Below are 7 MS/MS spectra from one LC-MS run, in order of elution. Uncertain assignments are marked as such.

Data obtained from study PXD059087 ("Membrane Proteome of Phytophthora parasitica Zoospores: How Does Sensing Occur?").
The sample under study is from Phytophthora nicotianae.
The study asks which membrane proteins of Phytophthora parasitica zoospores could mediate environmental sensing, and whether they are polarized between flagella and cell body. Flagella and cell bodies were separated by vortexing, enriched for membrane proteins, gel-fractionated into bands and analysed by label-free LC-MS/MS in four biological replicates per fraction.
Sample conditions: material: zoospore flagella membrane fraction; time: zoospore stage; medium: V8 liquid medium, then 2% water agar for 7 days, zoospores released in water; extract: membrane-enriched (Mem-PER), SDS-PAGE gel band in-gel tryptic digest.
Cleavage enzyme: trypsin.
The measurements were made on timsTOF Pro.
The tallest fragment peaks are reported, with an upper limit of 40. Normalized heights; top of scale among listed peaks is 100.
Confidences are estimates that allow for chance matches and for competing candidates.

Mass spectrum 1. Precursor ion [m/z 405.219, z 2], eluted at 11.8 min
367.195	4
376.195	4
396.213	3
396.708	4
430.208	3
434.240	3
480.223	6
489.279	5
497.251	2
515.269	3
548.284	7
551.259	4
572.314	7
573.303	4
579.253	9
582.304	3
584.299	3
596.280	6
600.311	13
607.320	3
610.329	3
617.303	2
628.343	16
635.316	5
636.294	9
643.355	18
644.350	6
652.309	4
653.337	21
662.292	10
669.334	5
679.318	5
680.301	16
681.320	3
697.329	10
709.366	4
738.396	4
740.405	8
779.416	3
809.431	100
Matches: no confident match
Precursor neutral mass: 808.423 Da

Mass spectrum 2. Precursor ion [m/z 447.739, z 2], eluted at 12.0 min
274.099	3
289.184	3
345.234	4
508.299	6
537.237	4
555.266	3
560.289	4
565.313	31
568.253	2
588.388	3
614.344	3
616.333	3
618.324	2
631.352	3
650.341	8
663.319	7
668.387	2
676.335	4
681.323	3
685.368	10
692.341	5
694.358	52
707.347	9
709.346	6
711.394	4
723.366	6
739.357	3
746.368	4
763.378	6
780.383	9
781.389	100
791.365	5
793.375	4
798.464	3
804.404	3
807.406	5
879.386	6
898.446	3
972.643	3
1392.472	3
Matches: no confident match
Precursor neutral mass: 893.463 Da

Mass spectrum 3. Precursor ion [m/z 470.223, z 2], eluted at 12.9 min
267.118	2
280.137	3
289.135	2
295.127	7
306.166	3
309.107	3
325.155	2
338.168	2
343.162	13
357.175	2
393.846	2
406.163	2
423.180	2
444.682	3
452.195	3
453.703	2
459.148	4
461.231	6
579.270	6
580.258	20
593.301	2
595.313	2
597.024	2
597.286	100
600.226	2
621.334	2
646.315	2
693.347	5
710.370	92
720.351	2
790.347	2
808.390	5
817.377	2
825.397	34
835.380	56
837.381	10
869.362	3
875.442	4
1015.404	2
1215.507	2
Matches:
1) NDLQYMR (prob. 75%)
Precursor neutral mass: 938.431 Da
Peak identities:
y2-17 289.135
b3-18 325.155
b3 343.162
internal DLQ 357.175
y3-17 452.195
y4-18 579.270
y4-17 580.258
y4 597.286
y5-17 693.347
y5 710.370
y6 825.397

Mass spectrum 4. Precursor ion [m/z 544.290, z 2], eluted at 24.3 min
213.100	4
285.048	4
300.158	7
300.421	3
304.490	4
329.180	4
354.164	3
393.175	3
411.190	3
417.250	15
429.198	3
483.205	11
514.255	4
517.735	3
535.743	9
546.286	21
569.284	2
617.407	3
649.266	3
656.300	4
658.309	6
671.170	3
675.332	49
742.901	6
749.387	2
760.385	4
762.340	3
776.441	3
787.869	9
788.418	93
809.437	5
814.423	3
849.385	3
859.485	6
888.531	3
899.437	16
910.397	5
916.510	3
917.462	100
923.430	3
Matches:
1) VAELEEKNR (prob. 75%)
Precursor neutral mass: 1086.565 Da
Peak identities:
b3 300.158
y3 417.250
y4 546.286
y5-17 658.309
y5 675.332
y6 788.418
y7-18 899.437
y7 917.462

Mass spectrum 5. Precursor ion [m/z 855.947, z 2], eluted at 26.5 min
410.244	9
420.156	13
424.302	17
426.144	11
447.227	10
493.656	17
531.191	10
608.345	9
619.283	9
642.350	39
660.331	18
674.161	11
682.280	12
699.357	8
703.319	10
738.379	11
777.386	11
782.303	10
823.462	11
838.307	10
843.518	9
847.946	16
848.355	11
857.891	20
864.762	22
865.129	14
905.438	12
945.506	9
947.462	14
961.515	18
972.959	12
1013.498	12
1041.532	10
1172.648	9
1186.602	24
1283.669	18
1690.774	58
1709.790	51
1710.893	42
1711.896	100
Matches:
1) IISNPQIGLDVNQGDK (prob. 75%)
Precursor neutral mass: 1709.879 Da
Peak identities:
b4-18 410.244
y4 447.227
y6 660.331
y13^2+ 699.357
b8 823.462
y10-17 1041.532
y11 1186.602
y12 1283.669

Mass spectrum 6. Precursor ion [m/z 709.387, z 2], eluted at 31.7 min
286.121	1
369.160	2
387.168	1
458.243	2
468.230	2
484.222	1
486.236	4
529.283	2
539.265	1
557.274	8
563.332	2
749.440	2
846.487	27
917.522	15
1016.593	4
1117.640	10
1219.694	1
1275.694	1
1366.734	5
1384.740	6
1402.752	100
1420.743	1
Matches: no reliable match
Precursor neutral mass: 1416.759 Da

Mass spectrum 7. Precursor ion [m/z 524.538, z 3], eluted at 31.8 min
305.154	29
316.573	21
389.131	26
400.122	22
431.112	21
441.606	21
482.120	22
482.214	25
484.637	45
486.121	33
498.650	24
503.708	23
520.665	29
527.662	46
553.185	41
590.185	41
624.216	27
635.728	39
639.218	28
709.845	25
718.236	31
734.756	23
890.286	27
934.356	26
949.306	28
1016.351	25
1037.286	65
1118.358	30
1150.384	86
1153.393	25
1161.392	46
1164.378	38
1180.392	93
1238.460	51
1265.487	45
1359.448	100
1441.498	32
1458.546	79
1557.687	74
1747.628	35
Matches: unidentified
Precursor neutral mass: 1570.592 Da